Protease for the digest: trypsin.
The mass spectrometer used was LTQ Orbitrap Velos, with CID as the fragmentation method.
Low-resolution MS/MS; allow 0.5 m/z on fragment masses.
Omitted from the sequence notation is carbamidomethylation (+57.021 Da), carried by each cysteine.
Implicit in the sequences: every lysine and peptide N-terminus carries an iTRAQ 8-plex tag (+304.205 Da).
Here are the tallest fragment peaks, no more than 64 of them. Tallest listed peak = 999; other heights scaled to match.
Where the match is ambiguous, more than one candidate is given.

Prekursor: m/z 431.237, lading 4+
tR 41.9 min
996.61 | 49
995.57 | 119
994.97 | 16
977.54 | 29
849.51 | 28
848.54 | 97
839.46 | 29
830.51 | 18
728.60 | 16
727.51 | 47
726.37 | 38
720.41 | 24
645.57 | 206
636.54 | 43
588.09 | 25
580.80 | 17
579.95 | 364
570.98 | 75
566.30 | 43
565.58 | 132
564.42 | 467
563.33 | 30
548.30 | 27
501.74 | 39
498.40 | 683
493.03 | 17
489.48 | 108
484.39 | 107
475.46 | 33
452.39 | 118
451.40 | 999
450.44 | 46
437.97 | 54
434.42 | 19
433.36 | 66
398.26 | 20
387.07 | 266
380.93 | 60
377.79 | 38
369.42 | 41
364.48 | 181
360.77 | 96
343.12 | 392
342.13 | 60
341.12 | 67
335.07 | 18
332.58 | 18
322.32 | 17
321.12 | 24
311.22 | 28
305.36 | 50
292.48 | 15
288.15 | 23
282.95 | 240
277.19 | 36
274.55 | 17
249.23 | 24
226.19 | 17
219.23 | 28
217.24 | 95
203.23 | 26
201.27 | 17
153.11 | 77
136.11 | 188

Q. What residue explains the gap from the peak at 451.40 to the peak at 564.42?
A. Between the peaks lies a gap of 113.02, matching leucine or isoleucine (L/I), for which the residue mass is 113.08.

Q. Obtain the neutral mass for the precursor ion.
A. The expression (m/z − 1.00728) × 4 evaluates to 1720.919 Da.

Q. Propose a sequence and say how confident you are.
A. QDGDQFYIK (confidence 0.99)

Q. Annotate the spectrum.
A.
451.40 → y1
498.40 → b6^2
564.42 → y2
579.95 → b7^2
282.95 → y2^2
645.57 → y8^2
136.11 → Imm-Y
364.48 → y3^2
565.58 → y2 iso1
995.57 → b6
452.39 → y1 iso1
489.48 → b6-18^2
848.54 → b5
360.77 → b4^2
217.24 → b1^2 or y1-18^2
570.98 → b7-18^2
437.97 → y4^2
996.61 → b6 iso1
727.51 → y3
977.54 → b6-18
849.51 → b5 iso1
548.30 → b2
588.09 → y7^2
720.41 → b4
728.60 → y3 iso1

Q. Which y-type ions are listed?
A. y1, y2, y3, y4, y7 and y8.